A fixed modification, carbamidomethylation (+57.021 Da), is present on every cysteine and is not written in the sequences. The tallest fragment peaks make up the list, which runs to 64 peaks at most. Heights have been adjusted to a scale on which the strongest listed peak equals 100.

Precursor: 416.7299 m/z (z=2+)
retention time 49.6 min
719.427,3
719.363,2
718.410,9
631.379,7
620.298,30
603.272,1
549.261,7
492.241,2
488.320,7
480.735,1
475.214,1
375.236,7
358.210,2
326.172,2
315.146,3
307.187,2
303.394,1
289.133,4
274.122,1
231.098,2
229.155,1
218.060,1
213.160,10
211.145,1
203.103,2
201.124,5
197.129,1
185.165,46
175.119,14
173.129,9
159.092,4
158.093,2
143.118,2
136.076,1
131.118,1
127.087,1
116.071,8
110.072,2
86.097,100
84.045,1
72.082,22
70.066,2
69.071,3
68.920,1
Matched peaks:
175.119  y1 +R
492.241  y3 +WM
549.261  y4 +G
620.298  y5 +A
719.363  y6 +V
213.160  b2 +LV
158.093  y1-NH3
289.133  y2-NH3
475.214  y3-NH3
603.272  y5-NH3
185.165  a2
315.146  AGW internal
72.082  immonium V
86.097  immonium L/I
159.092  immonium W
Sequence: LVAGWMR (99%)
Mods: none
Chemical formula: C38H61N11O8S
Monoisotopic mass: 831.4425 Da
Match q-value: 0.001
Source protein: Fructose-1,6-bisphosphate aldolase/phosphatase (fbp, A0A2L1C9W3)
Taxon: Methanococcus maripaludis
Peptide ends: one end was not made by the enzyme
Stretches of unproven order: W5-M6

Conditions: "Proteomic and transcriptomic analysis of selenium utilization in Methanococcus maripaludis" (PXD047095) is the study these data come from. organism=Methanococcus maripaludis. Recorded for this sample: strain: JJ (DSM 2067); genome: CP026606; material: cells; medium: McSe medium. The protein sample was treated with trypsin for digestion. These are HCD spectra acquired on Q Exactive.